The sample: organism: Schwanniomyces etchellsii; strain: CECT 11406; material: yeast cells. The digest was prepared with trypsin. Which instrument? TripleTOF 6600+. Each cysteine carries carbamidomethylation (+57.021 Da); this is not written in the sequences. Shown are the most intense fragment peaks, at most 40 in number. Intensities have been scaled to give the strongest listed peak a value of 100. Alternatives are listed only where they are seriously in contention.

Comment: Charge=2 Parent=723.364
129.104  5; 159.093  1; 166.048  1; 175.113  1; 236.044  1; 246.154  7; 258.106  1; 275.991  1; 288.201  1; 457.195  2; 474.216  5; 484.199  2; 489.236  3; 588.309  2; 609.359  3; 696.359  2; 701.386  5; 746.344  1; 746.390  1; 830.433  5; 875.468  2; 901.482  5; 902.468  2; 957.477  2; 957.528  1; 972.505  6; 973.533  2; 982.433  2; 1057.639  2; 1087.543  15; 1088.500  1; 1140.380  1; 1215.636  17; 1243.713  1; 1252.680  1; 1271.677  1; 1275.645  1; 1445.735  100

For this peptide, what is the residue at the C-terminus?
R = arginine.

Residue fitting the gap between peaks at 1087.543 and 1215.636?
They sit 128.093 apart, and that matches lysine (K) (residue mass 128.095).

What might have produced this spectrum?
1. TEKDAAEIVNEAR, 99%

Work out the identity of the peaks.
y2+ 246.154, y4+ 489.236, y5+ 588.309, y6+ 701.386, y7+ 830.433, y8+ 901.482, y9+ 972.505, y10+ 1087.543, y11+ 1215.636, b4+ 474.216, b9+ 957.477, b4-NH3+ 457.195, int(DAA) 258.106

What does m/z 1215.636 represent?
m/z 1215.636: y11+, the last 11 residues (KDAAEIVNEAR), charge 1+.

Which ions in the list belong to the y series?
y2, y4, y5, y6, y7, y8, y9, y10 and y11.

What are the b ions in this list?
b4 and b9.